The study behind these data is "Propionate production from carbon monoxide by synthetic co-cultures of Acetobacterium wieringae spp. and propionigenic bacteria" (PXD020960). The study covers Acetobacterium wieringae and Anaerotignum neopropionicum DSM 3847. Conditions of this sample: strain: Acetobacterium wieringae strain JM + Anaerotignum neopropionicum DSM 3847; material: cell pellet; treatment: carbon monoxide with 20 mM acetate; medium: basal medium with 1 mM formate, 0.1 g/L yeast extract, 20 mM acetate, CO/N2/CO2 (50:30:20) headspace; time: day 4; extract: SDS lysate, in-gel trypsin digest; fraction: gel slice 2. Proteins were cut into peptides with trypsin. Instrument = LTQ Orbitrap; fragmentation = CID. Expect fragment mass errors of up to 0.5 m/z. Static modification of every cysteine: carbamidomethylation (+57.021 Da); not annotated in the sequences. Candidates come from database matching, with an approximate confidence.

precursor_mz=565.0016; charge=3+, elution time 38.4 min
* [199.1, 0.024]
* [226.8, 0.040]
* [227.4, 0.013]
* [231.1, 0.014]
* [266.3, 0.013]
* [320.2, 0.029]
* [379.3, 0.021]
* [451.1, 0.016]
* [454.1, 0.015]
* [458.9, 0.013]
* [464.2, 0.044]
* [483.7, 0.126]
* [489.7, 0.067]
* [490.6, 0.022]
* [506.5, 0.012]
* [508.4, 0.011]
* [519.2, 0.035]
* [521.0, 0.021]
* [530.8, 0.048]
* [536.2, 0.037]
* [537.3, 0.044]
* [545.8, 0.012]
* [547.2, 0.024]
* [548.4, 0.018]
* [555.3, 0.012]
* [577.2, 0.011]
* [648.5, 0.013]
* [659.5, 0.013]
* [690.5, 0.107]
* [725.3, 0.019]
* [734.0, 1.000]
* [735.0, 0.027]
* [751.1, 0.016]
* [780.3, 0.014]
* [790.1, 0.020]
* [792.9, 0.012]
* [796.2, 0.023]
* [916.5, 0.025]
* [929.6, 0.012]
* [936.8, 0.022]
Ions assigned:
464.2 y8^2+
521.0 y9^2+ +L
690.5 y12^2+ +PEI
734.0 y13^2+ +S
936.8 b9
483.7 y13-18^3+
199.1 a2
Proposed peptide: LISPEILGLPEKLDR, 99%
Theoretical neutral mass: 1691.9822 Da; Matched intensity: 65%; Observed mass: 1691.983 Da; Termini: one end was not made by the enzyme; Order not fixed by the main ion series: P4-I6, G8-L9, P10-R15